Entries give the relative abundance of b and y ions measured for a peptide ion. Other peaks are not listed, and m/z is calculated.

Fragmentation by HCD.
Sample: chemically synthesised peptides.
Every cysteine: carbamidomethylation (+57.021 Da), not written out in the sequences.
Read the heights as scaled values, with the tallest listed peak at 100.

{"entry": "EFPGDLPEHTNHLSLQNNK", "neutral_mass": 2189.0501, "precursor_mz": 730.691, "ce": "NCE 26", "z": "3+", "ions": [[147.11, 2, "y1"], [261.16, 1, "y2"], [277.12, 15, "b2"], [375.20, 2, "y3"], [477.26, 3, "y8++"], [503.26, 1, "y4"], [534.28, 1, "y9++"], [584.81, 2, "y10++"], [616.34, 2, "y5"], [653.34, 6, "y11++"], [659.30, 2, "b6"], [703.37, 12, "y6"], [717.86, 3, "y12++"], [744.35, 1, "b13++"], [766.38, 47, "y13++"], [816.46, 4, "y7"], [822.93, 19, "y14++"], [880.44, 8, "y15++"], [908.95, 23, "y16++"], [953.52, 1, "y8"], [957.48, 100, "y17++"]]}

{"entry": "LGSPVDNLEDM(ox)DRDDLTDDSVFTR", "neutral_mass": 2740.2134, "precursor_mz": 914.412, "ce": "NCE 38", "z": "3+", "ions": [[171.11, 44, "b2"], [175.12, 35, "y1"], [258.14, 13, "b3"], [276.17, 8, "y2"], [355.20, 4, "b4"], [423.24, 12, "y3"], [522.30, 6, "y4"], [569.29, 5, "b6"], [609.34, 100, "y5"], [720.34, 50, "y12++"], [724.36, 61, "y6"], [777.86, 12, "y13++"], [839.39, 20, "y7"], [851.37, 17, "y14++"], [908.89, 7, "y15++"], [940.44, 18, "y8"], [973.41, 15, "y16++"], [1029.95, 8, "y17++"], [1053.52, 32, "y9"], [1086.97, 6, "y18++"], [1144.48, 18, "y19++"], [1168.55, 15, "y10"], [1194.02, 6, "y20++"], [1283.57, 15, "y11"]]}

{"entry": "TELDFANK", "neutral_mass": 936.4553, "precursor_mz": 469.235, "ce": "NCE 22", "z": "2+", "ions": [[147.11, 5, "y1"], [231.10, 89, "b2"], [261.16, 6, "y2"], [332.19, 4, "y3"], [344.18, 8, "b3"], [354.19, 3, "y6++"], [418.71, 2, "y7++"], [459.21, 3, "b4"], [479.26, 11, "y4"], [594.29, 26, "y5"], [707.37, 100, "y6"], [836.41, 6, "y7"]]}

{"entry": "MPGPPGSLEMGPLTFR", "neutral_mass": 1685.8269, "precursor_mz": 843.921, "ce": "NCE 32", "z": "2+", "ions": [[175.12, 3, "y1"], [229.10, 4, "b2"], [286.12, 5, "b3"], [322.19, 3, "y2"], [383.17, 4, "b4"], [423.24, 3, "y3"], [537.25, 1, "b6"], [633.37, 4, "y5"], [652.84, 11, "y12++"], [690.39, 11, "y6"], [701.36, 100, "y13++"], [729.87, 11, "y14++"], [737.37, 1, "b8"], [778.40, 27, "y15++"], [821.43, 12, "y7"], [866.41, 1, "b9"], [950.48, 12, "y8"], [997.45, 1, "b10"], [1054.47, 1, "b11"], [1063.56, 8, "y9"], [1150.59, 7, "y10"], [1207.61, 12, "y11"], [1304.67, 55, "y12"], [1365.65, 1, "b14"], [1401.72, 9, "y13"], [1458.74, 25, "y14"], [1555.79, 3, "y15"]]}

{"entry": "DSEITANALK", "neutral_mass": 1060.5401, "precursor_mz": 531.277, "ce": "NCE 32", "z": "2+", "ions": [[147.11, 10, "y1"], [203.07, 23, "b2"], [260.20, 8, "y2"], [309.18, 5, "y6++"], [331.23, 8, "y3"], [332.11, 32, "b3"], [365.73, 2, "y7++"], [445.19, 3, "b4"], [445.28, 13, "y4"], [516.31, 26, "y5"], [546.24, 2, "b5"], [617.36, 100, "y6"], [730.45, 54, "y7"], [802.36, 1, "b8"], [859.49, 19, "y8"], [946.52, 1, "y9"]]}